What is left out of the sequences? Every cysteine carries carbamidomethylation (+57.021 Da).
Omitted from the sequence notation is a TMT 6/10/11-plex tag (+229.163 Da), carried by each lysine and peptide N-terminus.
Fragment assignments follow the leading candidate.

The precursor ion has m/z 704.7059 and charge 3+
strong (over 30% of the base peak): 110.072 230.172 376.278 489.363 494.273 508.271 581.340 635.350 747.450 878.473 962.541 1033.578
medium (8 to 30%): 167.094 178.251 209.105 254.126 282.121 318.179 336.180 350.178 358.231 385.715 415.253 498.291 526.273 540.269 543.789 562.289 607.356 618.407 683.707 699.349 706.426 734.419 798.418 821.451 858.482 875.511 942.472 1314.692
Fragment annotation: 376.278 y1 +K, 489.363 y2 +L, 618.407 y3 +E, 747.450 y4 +E, 875.511 y5 +Q, 962.541 y6 +S, 1033.578 y7 +A, 1314.692 y10 +SGH, 358.231 b1 +Q, 415.253 b2 +G, 562.289 b3 +M(+15.99), 699.349 b4 +H, 350.178 b4^2, 798.418 b5 +V, 942.472 b7 +SG, 540.269 b8^2 +H, 858.482 y5-NH3, 498.291 b3-CH4SO, 635.350 b4-CH4SO, 734.419 b5-CH4SO, 821.451 b6-CH4SO, 878.473 b7-CH4SO, 209.105 int(HA), 282.121 int(SGH), 110.072 imm H, 230.172 whole tag
Peptide call: QGM(+15.99)HVSGHASQEELK
How sure: almost certain
Calculated monoisotopic mass: 2111.0835 Da
Cleavages seen: 13 of 14
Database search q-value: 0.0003
Specificity: one end was not made by the enzyme

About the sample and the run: The sample originates from Desulfitobacterium hafniense DCB-2. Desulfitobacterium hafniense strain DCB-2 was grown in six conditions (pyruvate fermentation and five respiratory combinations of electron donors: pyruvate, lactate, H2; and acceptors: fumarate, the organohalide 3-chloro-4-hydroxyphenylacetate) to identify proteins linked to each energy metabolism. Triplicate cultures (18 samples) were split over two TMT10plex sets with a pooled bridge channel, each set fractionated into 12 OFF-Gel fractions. Recorded for this sample: strain: DCB-2; material: cells; extract: OFF-Gel peptide fraction; fraction: 07. The digest was prepared with trypsin. Spectra were acquired by HCD fragmentation; the instrument was Orbitrap Fusion Lumos.